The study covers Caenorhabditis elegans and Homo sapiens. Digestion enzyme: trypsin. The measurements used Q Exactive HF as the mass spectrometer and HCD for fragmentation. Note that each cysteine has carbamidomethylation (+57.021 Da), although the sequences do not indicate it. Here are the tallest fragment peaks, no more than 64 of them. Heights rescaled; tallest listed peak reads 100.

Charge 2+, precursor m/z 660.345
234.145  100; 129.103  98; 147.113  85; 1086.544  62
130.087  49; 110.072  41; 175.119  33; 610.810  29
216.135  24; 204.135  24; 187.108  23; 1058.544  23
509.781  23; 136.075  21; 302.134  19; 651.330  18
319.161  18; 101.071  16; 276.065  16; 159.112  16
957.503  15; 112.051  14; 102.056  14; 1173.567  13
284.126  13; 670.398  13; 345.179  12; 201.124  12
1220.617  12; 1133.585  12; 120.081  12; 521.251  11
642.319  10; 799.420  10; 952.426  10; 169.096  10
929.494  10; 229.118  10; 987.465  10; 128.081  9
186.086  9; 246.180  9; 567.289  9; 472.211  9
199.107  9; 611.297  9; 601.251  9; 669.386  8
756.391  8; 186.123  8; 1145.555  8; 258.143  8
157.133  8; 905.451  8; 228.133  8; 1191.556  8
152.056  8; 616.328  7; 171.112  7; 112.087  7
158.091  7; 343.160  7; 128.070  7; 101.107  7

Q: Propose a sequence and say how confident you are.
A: VSDLLRDSAESK, near certain

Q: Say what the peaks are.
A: [(101.107, "imm K"), (102.056, "imm E"), (112.087, "imm R-NH3"), (129.103, "y1-H2O"), (130.087, "y1-NH3"), (147.113, "y1"), (159.112, "a2"), (169.096, "b2-H2O"), (187.108, "b2"), (201.124, "internal DL-CO"), (216.135, "y2-H2O"), (229.118, "internal DL"), (234.145, "y2"), (284.126, "b3-H2O"), (302.134, "b3"), (345.179, "y3-H2O"), (509.781, "y9^2"), (521.251, "y5"), (567.289, "y10^2"), (610.810, "y11^2"), (651.330, "parent-H2O^2"), (799.420, "b7"), (957.503, "b9"), (1058.544, "a10"), (1086.544, "b10"), (1133.585, "y10"), (1173.567, "b11"), (1220.617, "y11")]

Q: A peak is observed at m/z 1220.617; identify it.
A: m/z 1220.617 is labelled y11, which refers to the last 11 residues (SDLLRDSAESK), charge 1+.

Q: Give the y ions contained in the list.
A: y1, y2, y5, y9, y10 and y11.

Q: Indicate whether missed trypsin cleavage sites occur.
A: 1 in total, after R6.